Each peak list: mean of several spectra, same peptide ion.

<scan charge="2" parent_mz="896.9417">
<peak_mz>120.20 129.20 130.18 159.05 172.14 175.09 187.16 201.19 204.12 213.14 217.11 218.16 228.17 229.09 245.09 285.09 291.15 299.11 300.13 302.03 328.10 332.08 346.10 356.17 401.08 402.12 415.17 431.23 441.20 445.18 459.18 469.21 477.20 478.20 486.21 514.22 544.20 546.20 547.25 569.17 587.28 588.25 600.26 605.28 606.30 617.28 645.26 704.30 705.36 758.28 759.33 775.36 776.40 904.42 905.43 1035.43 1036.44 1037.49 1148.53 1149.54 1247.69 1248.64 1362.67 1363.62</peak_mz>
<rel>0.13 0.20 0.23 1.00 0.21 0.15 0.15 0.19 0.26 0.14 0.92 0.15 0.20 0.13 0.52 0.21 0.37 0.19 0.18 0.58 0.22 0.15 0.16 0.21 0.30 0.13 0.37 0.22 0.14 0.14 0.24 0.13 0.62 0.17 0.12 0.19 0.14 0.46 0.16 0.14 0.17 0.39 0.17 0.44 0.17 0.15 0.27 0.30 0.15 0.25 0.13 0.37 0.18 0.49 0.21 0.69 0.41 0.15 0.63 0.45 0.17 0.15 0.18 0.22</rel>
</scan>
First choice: MLWDVLMEAVQWSGK
Estimated probability: 99%
Mods: none
Chemical formula: C82H125N19O22S2
Matched intensity: 66%
Cleavages seen: 12 of 14
Residues the ladder does not order: M1-L2, G14-K15
Matched peaks: 159.05 (W immonium); 217.11 (a2); 1035.43 (y9); 1148.53 (y10); 477.20 (y4); 245.09 (b2); 904.42 (y8); 546.20 (b4); 1149.54 (y10 M+1); 605.28 (y5); 1036.44 (y9 M+1); 588.25 (y5-NH3); 291.15 (y3); 775.36 (y7); 704.30 (y6); 645.26 (b5); 204.12 (y2); 758.28 (b6); 459.18 (y4-H2O); 431.23 (b3); 905.43 (y8 M+1); 776.40 (y7 M+1); 1362.67 (y12); 1247.69 (y11); 606.30 (y5 M+1); 478.20 (y4 M+1); 587.28 (y5-H2O); 547.25 (b4 M+1); 617.28 (a5); 705.36 (y6 M+1); 1248.64 (y11 M+1); 187.16 (y2-NH3); 759.33 (b6 M+1)

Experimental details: Species sampled: Zea mays. Ions fragmented via HCD. Fragment masses are of low resolution, good to about 0.5 m/z.